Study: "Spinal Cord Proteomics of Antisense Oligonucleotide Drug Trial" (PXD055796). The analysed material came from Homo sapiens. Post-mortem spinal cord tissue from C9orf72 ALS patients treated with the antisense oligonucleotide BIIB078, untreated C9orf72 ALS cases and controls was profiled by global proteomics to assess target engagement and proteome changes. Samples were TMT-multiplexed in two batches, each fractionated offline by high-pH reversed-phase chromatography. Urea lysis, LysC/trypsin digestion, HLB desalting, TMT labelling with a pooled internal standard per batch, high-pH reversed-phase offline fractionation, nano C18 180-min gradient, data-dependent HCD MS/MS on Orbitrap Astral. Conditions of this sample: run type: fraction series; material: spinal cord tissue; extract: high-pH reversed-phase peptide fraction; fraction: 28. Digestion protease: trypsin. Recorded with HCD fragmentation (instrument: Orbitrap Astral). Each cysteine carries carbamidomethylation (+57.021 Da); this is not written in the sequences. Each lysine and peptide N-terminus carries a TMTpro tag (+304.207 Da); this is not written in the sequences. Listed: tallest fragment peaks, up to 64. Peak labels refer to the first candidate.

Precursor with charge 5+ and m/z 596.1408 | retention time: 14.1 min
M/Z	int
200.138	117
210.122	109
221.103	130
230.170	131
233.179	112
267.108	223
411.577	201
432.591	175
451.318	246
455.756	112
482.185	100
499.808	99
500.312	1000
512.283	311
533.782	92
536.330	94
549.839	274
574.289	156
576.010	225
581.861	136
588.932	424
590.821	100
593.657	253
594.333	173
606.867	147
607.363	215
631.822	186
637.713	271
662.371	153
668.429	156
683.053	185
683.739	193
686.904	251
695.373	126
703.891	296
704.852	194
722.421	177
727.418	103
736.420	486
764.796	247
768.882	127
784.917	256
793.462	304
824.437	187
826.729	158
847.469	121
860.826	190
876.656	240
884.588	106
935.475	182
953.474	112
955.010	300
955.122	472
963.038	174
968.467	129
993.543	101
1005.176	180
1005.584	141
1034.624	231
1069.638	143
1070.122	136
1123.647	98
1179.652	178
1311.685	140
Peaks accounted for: y5 574.289, y7 +HI 824.437, y8 +E 953.474, y9^2+ +I 533.782, y10 +L 1179.652, y12^2+ +QV 703.891, b2 +KF 884.588, b3^2+ +D 500.312, b4^2+ +V 549.839, b5^2+ +N 606.867, b8^2+ +TSA 736.420, y8-H2O 935.475, y12-NH3^2+ 695.373, b8-H2O^2+ 727.418, b5^2+ isotope 607.363
Top candidate: KFDVNTSAVQVLIEHIGNLDR (near certain)
Molecular formula: C120[13C]14H220N32[15N]4O39 | Theoretical neutral mass: 2975.6690 Da | Precursor error: -0.4 ppm | Cleavages seen: 11 of 20 | Protein match: Clathrin heavy chain 1 (CLTC, Q00610) | Position in protein: 1074-1094 | Observed mass: 2975.668 Da | Residues whose order the peaks leave open: K1-F2, T6-A8, Q10-V11, H15-I16, G17-R21